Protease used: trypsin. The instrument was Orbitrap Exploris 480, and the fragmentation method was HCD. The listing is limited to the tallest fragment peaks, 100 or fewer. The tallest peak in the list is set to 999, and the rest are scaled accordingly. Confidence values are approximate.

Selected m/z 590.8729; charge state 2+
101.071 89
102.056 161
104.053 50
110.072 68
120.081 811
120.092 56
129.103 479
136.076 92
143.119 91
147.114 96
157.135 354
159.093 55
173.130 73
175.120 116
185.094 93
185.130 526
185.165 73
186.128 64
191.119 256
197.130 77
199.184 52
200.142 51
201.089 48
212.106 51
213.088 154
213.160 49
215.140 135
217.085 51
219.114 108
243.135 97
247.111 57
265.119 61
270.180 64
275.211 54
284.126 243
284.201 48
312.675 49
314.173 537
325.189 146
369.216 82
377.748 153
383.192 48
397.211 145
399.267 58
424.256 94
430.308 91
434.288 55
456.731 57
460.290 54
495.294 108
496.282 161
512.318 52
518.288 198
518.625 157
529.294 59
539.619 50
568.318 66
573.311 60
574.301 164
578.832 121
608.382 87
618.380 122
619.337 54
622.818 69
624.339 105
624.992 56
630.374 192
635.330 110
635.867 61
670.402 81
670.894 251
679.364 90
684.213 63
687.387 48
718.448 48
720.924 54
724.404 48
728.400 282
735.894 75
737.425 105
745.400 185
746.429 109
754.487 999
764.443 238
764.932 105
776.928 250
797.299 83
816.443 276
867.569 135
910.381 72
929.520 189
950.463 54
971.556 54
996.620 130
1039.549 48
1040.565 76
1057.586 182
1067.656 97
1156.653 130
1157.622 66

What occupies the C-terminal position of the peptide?
K, lysine.

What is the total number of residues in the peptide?
A total of 11 residues.

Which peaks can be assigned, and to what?
y1 147.11; y4 430.31; y7 754.49; y7++ 377.75; y8 867.57; y8++ 434.29; y9 996.62; y10 1067.66; b2 185.13; b3 314.17; y1-H2O 129.10; a2 157.14; int(IVA) 284.20; int(IPN) 325.19; int(PNIV) 424.26; int(PNIVA) 495.29; int(PNIVAL) 608.38; immonium E 102.06

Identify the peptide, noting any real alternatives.
LAEIPNIVALK (0.99)
Probable second peptide in the scan: FAPDALVQLADQARQK (3+, m/z 590.99): b2 219.11; y5 630.37; y6 745.40; y7 816.44; y8 929.52; y9 1057.59; y10 1156.65